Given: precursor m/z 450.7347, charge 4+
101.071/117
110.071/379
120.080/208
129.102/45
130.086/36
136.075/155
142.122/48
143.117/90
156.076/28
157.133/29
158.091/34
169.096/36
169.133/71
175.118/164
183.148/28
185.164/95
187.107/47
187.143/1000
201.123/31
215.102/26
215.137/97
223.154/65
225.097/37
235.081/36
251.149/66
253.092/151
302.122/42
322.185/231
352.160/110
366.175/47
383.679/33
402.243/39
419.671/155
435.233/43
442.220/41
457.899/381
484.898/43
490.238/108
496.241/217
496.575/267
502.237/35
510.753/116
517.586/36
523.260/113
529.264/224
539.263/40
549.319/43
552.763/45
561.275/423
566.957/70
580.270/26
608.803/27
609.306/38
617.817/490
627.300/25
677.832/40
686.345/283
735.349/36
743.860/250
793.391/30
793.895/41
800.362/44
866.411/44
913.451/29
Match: TLVDHLTHFREEFR - 0.99
Calculated monoisotopic mass: 1798.9115 Da | Precursor error: -1.0 ppm | Explained intensity: 78% | Bond coverage: 11 of 13 | Observed mass: 1798.910 Da | Order not fixed by the main ion series: F9-R10
Labelled peaks:
101.071/117 <?>
110.071/379 <H immonium>
120.080/208 <F immonium>
129.102/45 <?>
130.086/36 <?>
136.075/155 <?>
142.122/48 <?>
143.117/90 <?>
156.076/28 <?>
157.133/29 <?>
158.091/34 <y1-NH3>
169.096/36 <?>
169.133/71 <?>
175.118/164 <y1>
183.148/28 <?>
185.164/95 <?>
187.107/47 <int(VD-CO)>
187.143/1000 <a2>
201.123/31 <?>
215.102/26 <int(VD)>
215.137/97 <b2>
223.154/65 <int(HL-CO)>
225.097/37 <int(DH-CO)>
235.081/36 <?>
251.149/66 <int(HL)>
253.092/151 <int(DH)>
302.122/42 <?>
322.185/231 <y2>
352.160/110 <int(VDH)>
366.175/47 <int(DHL)>
383.679/33 <?>
402.243/39 <?>
419.671/155 <?>
435.233/43 <?>
442.220/41 <y6^2>
457.899/381 <y10^3>
484.898/43 <?>
490.238/108 <?>
496.241/217 <y11^3>
496.575/267 <y11^3+i>
502.237/35 <y7-NH3^2>
510.753/116 <y7^2>
517.586/36 <?>
523.260/113 <?>
529.264/224 <y12^3>
539.263/40 <?>
549.319/43 <?>
552.763/45 <y8-NH3^2>
561.275/423 <y8^2>
566.957/70 <y13^3>
580.270/26 <y4>
608.803/27 <?>
609.306/38 <y9-NH3^2>
617.817/490 <y9^2>
627.300/25 <?>
677.832/40 <y10-NH3^2>
686.345/283 <y10^2>
735.349/36 <y11-NH3^2>
743.860/250 <y11^2>
793.391/30 <y12^2>
793.895/41 <y12^2+i>
800.362/44 <?>
866.411/44 <y6-NH3>
913.451/29 <?>

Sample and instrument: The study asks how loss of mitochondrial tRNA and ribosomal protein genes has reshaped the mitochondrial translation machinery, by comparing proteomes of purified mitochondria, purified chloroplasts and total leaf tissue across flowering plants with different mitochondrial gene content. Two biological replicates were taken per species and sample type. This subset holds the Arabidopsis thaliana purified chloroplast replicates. Sample conditions: organism: Arabidopsis thaliana; strain: Col-0; material: purified chloroplasts from rosette leaves; time: about 9 weeks after sowing; medium: potting mix, short day (10 h light); extract: PreOmics iST lysis, S-trap tryptic digest. Protease for the digest: trypsin. Instrument used: Q Exactive HF. Fragmentation used: HCD.